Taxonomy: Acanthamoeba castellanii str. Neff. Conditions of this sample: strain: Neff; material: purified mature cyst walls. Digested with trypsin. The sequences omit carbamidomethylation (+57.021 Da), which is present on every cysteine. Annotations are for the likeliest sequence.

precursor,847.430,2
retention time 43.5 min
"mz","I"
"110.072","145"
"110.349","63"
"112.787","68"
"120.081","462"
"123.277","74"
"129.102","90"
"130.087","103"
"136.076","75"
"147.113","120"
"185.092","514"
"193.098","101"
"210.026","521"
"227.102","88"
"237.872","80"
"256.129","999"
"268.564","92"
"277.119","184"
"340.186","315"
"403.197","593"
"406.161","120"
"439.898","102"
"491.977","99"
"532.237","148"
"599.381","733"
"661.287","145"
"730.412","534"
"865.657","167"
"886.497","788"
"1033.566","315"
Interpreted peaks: 147.11 -> y1, 599.38 -> y5, 730.41 -> y6, 886.50 -> y8, 1033.57 -> y9, 185.09 -> b2, 256.13 -> b3, 403.20 -> b4, 532.24 -> b5, 661.29 -> b6, 129.10 -> y1-H2O, 130.09 -> y1-NH3, 227.10 -> internal-PE, 277.12 -> internal-FE, 340.19 -> internal-PEL, 406.16 -> internal-FEE, 120.08 -> imm F
First choice: [Acetyl]-AAAFEEFGVMPELIK, probability 99%
Modified residues: acetylation on the N-terminus | Bond coverage: 9 of 14 | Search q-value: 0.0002 | Source protein: DEAD box protein 1 (ACA1_370080, L8GZ36) | Position in protein: 2-16 | Measured neutral mass: 1692.845 Da | Order taken from the database: A1-A2, G8-V9, P11-I14